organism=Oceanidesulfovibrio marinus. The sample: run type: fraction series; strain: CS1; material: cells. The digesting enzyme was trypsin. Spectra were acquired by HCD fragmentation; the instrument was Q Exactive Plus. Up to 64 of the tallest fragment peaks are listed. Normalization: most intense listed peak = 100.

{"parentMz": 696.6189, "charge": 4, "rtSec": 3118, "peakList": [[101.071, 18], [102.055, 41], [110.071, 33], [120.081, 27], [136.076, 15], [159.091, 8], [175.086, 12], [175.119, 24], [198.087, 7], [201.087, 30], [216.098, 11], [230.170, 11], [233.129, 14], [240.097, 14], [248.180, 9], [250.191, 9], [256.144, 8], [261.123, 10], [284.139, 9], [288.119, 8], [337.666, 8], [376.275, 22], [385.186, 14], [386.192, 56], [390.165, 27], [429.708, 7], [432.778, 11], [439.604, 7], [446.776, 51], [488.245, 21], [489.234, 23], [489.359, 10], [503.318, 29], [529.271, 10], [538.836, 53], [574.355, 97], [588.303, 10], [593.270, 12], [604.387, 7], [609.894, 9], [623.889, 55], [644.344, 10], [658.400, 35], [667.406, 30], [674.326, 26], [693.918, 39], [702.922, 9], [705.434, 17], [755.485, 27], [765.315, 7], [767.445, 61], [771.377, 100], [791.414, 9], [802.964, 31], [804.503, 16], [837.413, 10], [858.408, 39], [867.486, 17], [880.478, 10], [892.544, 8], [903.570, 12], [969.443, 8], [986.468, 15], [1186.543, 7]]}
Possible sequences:
  (+229.16)-LALLDHLAAVSAEAEQSPWM(+15.99)TER, fair, 75%
  (+229.16)-LALLDHLAAVSAEAEQSPW(+15.99)MTER, speculative, 10%
These differ only in where the modification sits.
Protein match: Indolepyruvate oxidoreductase subunit IorA (iorA, A0ABX6NCR0); Taxon: Oceanidesulfovibrio marinus; Observed mass: 2782.446 Da
Matched peaks for the leading candidate: 101.071 Q immonium | 102.055 E immonium | 110.071 H immonium | 159.091 W immonium | 175.119 y1 | 198.087 int. QS-18 | 201.087 int. AE | 216.098 int. QS | 230.170 whole tag | 256.144 int. PW-28 | 284.139 int. PW | 288.119 int. SAE | 446.776 b6^2 | 488.245 y4-64 | 503.318 b7^2 | 538.836 b8^2 | 574.355 b9^2 | 623.889 b10^2 | 658.400 b11-18^2 | 667.406 b11^2 | 674.326 y5-64 | 693.918 b12-18^2 | 702.922 b12^2 | 755.485 b5 | 767.445 b13^2 | 771.377 y6-64 | 802.964 b14^2 | 858.408 y7-64 | 867.486 b15^2 | 892.544 b6 | 986.468 y8-64 | 1186.543 y10-64